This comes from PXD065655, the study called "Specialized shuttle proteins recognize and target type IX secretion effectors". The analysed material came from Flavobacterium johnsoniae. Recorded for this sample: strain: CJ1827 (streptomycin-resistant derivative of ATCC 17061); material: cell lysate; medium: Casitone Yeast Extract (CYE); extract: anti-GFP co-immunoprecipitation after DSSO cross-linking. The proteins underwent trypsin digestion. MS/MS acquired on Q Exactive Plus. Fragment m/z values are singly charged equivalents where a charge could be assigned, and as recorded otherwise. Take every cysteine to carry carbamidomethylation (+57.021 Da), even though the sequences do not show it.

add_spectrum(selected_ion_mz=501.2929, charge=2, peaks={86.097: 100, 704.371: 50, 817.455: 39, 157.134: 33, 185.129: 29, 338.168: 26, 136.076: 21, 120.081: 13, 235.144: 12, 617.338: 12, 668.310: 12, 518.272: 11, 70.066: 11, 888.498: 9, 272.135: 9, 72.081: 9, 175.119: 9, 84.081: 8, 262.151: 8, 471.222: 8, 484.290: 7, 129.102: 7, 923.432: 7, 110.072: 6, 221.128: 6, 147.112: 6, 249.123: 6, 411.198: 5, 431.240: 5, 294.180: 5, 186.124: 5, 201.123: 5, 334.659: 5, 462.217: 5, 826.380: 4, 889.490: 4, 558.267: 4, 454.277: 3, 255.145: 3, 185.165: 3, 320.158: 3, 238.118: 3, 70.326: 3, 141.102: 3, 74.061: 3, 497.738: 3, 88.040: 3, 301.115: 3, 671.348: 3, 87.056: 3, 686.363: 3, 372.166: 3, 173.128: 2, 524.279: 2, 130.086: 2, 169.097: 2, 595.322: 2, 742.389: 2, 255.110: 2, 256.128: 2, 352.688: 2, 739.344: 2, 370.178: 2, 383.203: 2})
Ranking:
#1 LAISVSHFK [0.90]
#2 LALSVSHFK [0.10]
Modifications: none
Error: +0.7 ppm
Matched intensity: 62%
Stretches of unproven order: none
Peak annotations (best match): 147.112 (y1), 294.180 (y2), 431.240 (y3), 518.272 (y4), 617.338 (y5), 704.371 (y6), 352.688 (y6++), 817.455 (y7), 888.498 (y8), 185.129 (b2), 129.102 (y1-H2O), 130.086 (y1-NH3), 686.363 (y6-H2O), 157.134 (a2), 173.128 (IS-CO internal), 201.123 (IS internal), 372.166 (SHF internal), 411.198 (SVSH internal), 72.081 (immonium V), 84.081 (immonium K-NH3), 86.097 (immonium L/I), 110.072 (immonium H), 120.081 (immonium F)